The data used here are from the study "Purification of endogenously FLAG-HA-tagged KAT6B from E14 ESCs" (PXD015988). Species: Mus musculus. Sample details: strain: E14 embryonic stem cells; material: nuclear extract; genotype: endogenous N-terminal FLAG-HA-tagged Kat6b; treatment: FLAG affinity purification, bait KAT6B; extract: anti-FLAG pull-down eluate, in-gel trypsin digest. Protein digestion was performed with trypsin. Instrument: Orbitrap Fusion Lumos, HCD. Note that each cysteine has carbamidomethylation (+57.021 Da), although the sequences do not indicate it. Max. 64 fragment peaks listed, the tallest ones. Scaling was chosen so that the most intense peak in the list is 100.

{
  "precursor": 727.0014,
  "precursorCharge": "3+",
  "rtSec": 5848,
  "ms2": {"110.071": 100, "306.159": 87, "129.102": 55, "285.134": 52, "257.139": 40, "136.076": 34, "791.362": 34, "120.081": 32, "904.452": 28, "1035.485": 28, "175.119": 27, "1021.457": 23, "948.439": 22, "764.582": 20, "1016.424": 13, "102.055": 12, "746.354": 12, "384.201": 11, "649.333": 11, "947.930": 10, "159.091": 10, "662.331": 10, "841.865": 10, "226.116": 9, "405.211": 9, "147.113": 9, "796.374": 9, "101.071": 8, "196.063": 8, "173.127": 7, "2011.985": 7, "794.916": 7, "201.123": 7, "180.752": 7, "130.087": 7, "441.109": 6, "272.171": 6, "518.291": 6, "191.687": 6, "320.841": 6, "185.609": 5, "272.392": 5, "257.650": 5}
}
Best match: HFVLDECDKMLEQLDMR
Certainty: 99%
PTMs: only the fixed ones; Calculated mass: 2177.9908 Da; Precursor error: -3.9 ppm; Explained intensity: 67%; Bonds covered: 11 of 16; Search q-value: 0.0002; Protein: ATP-dependent RNA helicase DDX39A (Ddx39a, Q8VDW0); Position in protein: 191-207; Species: Mus musculus; Stretches of unproven order: D5-D8, Q13-D15
Annotation: {"175.119": "y1", "306.159": "y2", "662.331": "y5", "791.362": "y6", "904.452": "y7", "1035.485": "y8", "841.865": "y13++", "947.930": "y15++", "1021.457": "y16++", "285.134": "b2", "384.201": "b3", "1016.424": "b8", "257.139": "a2", "101.071": "imm(Q)", "102.055": "imm(E)", "110.071": "imm(H)", "120.081": "imm(F)", "948.439": "y15++ iso1"}